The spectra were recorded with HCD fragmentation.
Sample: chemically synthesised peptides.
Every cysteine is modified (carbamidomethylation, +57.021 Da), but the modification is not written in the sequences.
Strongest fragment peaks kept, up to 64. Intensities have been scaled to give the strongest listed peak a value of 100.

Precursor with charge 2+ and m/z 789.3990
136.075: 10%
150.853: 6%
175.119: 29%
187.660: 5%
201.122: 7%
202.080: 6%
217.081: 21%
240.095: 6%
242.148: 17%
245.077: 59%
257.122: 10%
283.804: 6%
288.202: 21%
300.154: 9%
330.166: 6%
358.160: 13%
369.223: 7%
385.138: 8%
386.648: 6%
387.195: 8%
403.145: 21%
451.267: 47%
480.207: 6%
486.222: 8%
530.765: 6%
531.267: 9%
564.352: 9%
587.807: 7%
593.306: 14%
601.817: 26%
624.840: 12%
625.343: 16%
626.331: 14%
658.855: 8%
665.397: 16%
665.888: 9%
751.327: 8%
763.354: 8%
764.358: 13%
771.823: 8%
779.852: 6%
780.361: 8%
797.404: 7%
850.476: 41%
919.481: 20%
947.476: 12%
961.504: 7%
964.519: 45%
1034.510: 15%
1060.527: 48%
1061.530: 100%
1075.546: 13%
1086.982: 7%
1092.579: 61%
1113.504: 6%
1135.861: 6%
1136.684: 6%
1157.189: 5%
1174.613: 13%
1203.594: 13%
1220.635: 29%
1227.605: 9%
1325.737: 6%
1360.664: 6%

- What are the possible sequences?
  * DEIQQNGQTIYLR (confident, 99%)

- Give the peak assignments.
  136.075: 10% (imm Y)
150.853: 6% (unknown)
175.119: 29% (y1)
187.660: 5% (unknown)
201.122: 7% (unknown)
202.080: 6% (unknown)
217.081: 21% (a2)
240.095: 6% (unknown)
242.148: 17% (internal-IQ)
245.077: 59% (b2)
257.122: 10% (internal-QQ)
283.804: 6% (unknown)
288.202: 21% (y2)
300.154: 9% (unknown)
330.166: 6% (a3)
358.160: 13% (b3)
369.223: 7% (unknown)
385.138: 8% (unknown)
386.648: 6% (unknown)
387.195: 8% (unknown)
403.145: 21% (unknown)
451.267: 47% (y3)
480.207: 6% (unknown)
486.222: 8% (b4)
530.765: 6% (unknown)
531.267: 9% (unknown)
564.352: 9% (y4)
587.807: 7% (unknown)
593.306: 14% (unknown)
601.817: 26% (y10-H2O^2)
624.840: 12% (unknown)
625.343: 16% (unknown)
626.331: 14% (unknown)
658.855: 8% (y11-NH3^2)
665.397: 16% (y5)
665.888: 9% (unknown)
751.327: 8% (unknown)
763.354: 8% (unknown)
764.358: 13% (unknown)
771.823: 8% (unknown)
779.852: 6% (unknown)
780.361: 8% (unknown)
797.404: 7% (unknown)
850.476: 41% (y7)
919.481: 20% (unknown)
947.476: 12% (unknown)
961.504: 7% (unknown)
964.519: 45% (y8)
1034.510: 15% (unknown)
1060.527: 48% (unknown)
1061.530: 100% (unknown)
1075.546: 13% (y9-NH3)
1086.982: 7% (unknown)
1092.579: 61% (y9)
1113.504: 6% (unknown)
1135.861: 6% (unknown)
1136.684: 6% (unknown)
1157.189: 5% (unknown)
1174.613: 13% (unknown)
1203.594: 13% (unknown)
1220.635: 29% (y10)
1227.605: 9% (unknown)
1325.737: 6% (unknown)
1360.664: 6% (unknown)

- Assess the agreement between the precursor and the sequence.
  The expected m/z is 789.3995, making the error -0.7 ppm.

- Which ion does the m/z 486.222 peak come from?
  The peak at m/z 486.222 comes from b4, that is, the first 4 residues (DEIQ), charge 1+.